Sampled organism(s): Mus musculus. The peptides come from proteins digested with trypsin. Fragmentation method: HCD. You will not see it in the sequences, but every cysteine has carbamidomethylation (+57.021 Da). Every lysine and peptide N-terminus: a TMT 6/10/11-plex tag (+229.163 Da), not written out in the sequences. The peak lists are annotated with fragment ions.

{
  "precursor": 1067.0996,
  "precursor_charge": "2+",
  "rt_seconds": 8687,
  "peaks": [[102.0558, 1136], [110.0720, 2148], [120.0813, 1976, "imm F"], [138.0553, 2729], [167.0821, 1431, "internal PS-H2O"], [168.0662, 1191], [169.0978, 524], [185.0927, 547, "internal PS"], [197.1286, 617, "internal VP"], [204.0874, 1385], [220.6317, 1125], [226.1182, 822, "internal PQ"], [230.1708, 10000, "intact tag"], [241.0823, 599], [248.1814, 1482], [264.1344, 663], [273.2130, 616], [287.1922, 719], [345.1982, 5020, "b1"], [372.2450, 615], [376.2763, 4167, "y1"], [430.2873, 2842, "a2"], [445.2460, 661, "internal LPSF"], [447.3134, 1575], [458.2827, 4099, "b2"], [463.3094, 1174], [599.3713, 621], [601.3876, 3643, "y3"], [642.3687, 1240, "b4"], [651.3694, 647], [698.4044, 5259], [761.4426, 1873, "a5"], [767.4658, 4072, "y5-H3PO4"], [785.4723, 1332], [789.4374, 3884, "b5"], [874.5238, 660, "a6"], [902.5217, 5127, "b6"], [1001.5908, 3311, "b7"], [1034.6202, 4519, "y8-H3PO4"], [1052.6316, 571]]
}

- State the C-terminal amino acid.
  K = lysine.

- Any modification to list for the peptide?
  Yes, the peptide bears phosphorylation on S12.

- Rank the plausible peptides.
  DLPSFLVPGLPS[Phospho]PQK
Estimated confidence: 0.99